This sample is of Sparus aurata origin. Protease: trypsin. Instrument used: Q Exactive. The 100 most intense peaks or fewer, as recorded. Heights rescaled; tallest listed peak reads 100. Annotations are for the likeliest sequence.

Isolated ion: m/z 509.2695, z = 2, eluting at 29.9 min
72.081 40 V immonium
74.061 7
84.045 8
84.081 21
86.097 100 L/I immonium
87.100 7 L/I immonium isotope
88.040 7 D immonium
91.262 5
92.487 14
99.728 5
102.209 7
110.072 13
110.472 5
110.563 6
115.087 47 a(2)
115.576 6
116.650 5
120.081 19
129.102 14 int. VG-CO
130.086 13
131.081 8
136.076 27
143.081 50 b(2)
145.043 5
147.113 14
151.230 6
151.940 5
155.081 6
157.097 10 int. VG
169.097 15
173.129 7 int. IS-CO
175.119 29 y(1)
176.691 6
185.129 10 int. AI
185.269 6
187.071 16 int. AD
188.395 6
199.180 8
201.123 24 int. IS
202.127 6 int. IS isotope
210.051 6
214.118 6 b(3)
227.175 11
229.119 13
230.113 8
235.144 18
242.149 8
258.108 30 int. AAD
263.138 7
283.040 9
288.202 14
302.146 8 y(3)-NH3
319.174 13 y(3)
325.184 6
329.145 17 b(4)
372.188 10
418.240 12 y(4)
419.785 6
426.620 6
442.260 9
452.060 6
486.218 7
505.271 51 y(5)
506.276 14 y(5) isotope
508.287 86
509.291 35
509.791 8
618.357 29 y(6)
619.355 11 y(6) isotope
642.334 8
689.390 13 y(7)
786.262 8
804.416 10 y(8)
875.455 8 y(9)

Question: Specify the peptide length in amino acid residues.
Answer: The peptide has 11 residues.

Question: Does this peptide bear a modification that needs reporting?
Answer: None to report.

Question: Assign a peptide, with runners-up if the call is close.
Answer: AAADAISVGSR
Assignment confidence: 0.99

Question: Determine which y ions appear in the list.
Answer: y1, y3, y4, y5, y6, y7, y8 and y9.

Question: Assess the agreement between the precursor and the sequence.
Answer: Since the calculated m/z is 509.2698, the error works out to -0.6 ppm.

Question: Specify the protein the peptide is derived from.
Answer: Tubulin folding cofactor B (TBCB, A0A671VWR8), residues 152 to 162.

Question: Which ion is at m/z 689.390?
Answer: What appears at m/z 689.390 is y(7), namely the last 7 residues (AISVGSR), charge 1+.